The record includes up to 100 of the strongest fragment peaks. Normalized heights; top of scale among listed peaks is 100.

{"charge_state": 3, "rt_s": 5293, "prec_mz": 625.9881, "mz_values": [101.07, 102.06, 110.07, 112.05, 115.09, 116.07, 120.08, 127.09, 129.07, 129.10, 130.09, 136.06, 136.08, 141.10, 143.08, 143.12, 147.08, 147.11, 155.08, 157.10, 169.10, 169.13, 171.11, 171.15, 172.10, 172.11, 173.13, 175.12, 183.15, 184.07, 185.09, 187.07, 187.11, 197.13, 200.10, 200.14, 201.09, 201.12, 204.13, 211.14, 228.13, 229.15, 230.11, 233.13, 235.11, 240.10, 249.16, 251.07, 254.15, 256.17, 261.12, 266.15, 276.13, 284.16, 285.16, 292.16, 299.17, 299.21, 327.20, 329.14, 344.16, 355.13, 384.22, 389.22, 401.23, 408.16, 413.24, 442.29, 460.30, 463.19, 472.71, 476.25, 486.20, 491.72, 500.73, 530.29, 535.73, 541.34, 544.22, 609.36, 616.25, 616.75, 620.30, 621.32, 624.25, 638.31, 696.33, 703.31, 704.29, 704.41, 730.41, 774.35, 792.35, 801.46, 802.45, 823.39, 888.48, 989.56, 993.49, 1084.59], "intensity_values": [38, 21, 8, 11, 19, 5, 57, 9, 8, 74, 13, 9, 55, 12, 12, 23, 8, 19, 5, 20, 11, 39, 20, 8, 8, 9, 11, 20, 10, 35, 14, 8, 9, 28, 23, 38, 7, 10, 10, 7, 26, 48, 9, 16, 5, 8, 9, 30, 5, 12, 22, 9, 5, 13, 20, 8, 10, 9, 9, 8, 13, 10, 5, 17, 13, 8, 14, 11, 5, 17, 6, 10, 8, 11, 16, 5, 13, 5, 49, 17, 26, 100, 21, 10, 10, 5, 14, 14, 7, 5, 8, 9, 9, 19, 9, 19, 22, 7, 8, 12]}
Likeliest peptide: EGTSFQAAPVSPYKPSPL (highly likely)
Precursor error: +0.6 ppm
From protein: Uncharacterized protein (D9Q98_003643, A0A9D4TUF2)
Precursor neutral mass: 1874.942 Da
Stretches of unproven order: E1-G2, T3-A8, P9-V10, P15-S16, P17-L18
Marked peaks:
| m/z | ion |
|---|---|
| 229.15 | y2 +PL |
| 413.24 | y4 +PS |
| 541.34 | y5 +K |
| 704.41 | y6 +Y |
| 801.46 | y7 +P |
| 401.23 | y7^2+ |
| 888.48 | y8 +S |
| 1084.59 | y10 +PV |
| 187.07 | b2 +EG |
| 792.35 | b8 |
| 211.14 | y2-H2O |
| 703.31 | b7-H2O |
| 704.29 | b7-NH3 |
| 774.35 | b8-H2O |
| 102.06 | a1 |
| 620.30 | precursor-NH3^3+ |
| 266.15 | int(PVS-H2O) |
| 284.16 | int(PVS) |
| 389.22 | int(PYK) |
| 476.25 | int(SPYK) |
| 101.07 | imm. Q |
| 120.08 | imm. F |
| 136.08 | imm. Y |

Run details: The analysed material came from Chlorella vulgaris. The sample: material: whole cells; treatment: spark discharge; extract: pellet; time: directly processed. The peptides come from proteins digested with trypsin. Spectra were acquired by HCD fragmentation; the instrument was Q Exactive.